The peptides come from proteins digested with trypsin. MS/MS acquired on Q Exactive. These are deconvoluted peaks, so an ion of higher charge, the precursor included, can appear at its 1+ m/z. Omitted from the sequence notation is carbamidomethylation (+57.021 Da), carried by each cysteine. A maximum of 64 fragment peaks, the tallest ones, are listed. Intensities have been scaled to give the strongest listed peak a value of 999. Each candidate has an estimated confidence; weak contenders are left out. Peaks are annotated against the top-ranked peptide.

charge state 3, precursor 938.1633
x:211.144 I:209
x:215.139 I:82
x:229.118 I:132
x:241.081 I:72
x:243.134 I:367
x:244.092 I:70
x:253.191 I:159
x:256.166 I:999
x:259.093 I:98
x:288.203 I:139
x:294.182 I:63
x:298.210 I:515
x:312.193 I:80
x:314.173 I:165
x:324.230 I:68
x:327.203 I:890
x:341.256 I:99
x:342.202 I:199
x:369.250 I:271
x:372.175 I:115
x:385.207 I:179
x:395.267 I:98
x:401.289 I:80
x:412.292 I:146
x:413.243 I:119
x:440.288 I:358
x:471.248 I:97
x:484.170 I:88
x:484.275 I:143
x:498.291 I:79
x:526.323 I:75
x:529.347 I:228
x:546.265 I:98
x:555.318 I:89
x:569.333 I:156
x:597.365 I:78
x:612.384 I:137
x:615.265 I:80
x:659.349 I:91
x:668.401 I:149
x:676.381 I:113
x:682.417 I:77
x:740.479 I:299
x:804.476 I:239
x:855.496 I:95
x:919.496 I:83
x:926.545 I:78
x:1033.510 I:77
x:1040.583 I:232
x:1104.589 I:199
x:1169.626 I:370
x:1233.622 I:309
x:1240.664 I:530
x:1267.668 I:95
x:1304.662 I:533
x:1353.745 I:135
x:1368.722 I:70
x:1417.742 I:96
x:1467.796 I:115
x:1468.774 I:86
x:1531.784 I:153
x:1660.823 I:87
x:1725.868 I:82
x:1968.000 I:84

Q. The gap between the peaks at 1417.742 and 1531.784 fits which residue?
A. The two peaks differ by 114.042; this matches asparagine (N), residue mass 114.043.

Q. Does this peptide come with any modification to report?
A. Yes. Modification(s): oxidation on M21.

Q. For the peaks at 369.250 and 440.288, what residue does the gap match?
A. Spacing 71.038 -> alanine (A), residue mass 71.037.

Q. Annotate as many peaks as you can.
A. AIA internal (256.166), y2 (288.203), b3 (298.210), ALE internal (314.173), AIAA internal (327.203), a4 (341.256), LEV internal (342.202), b4 (369.250), LEE internal (372.175), AALE internal (385.207), y3 (401.289), a5 (412.292), ALEV internal (413.243), b5 (440.288), EVLE internal (471.248), y5 (529.347), y6-64 (612.384), y6-17 (659.349), y6 (676.381), b7 (682.417), y7-64 (740.479), y7 (804.476), y8 (919.496), y9-64 (926.545), y10-64 (1040.583), y10 (1104.589), y11-64 (1169.626), y11 (1233.622), y12-64 (1240.664), y12 (1304.662), y13-64 (1353.745), y13 (1417.742), y14-64 (1467.796), y14 (1531.784), y15 (1660.823), y16-64 (1725.868), y18-64 (1968.000)

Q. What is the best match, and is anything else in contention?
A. IAIAALEVLEEENLAENADKM[Oxidation]GAILR, 99%

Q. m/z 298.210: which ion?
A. The identity of the m/z 298.210 peak is b3: the first 3 residues (IAI), charge 1+.

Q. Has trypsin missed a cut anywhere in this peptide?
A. Missed cleavages: 1; C-terminal to K20.

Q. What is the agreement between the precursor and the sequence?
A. Compared with the calculated m/z (938.1635), the error amounts to -0.3 ppm.

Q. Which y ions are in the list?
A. y2, y3, y5, y6, y7, y8, y10, y11, y12, y13, y14 and y15.